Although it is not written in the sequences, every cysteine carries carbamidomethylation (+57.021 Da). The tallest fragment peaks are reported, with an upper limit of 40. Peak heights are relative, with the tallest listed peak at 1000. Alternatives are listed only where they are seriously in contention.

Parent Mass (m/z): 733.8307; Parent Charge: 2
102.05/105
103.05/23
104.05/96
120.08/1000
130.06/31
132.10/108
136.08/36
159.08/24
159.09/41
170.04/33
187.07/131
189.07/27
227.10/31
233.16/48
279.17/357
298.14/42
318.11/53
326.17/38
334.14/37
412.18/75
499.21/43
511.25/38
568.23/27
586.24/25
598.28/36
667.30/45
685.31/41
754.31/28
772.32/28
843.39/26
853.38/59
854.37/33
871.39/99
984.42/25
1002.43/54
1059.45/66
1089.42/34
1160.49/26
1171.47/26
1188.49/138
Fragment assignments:
132.10	y1
279.17	y2
326.17	b3
511.25	b5
598.28	b6
685.31	b7
871.39	b8
1002.43	b9
1059.45	b10
1188.49	b11
667.30	b7-H2O
853.38	b8-H2O
854.37	b8-NH3
984.42	b9-H2O
1171.47	b11-NH3
843.39	a8
1160.49	a11
159.08	int GE-CO
187.07	int GE
189.07	int MG
227.10	int PE
298.14	int PEA
318.11	int MGE
334.14	int GEF
412.18	int PEAN
499.21	int PEANS
586.24	int PEANSS
102.05	imm E
104.05	imm M
120.08	imm F
159.09	imm W
Putative peptide: VPEANSSWMGEFI
Probability: 98%
Other possibilities: n/a
Mods: none
Elemental formula: C66H95N15O21S
Matched intensity: 91%
Bond coverage: 9 of 12
Source protein: Acetyltransferase component of pyruvate dehydrogenase complex (LOC116297632, A0A6P8I1U6)
Residues: 341-353
Observed mass: 1465.647 Da
Peptide ends: one end was not made by the enzyme

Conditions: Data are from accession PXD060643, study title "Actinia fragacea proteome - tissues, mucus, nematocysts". organism=Actinia fragacea. Sample conditions: extract: SDT buffer protein extract, trypsin digest. The protease used was trypsin. Instrument and fragmentation method: Q Exactive HF, HCD.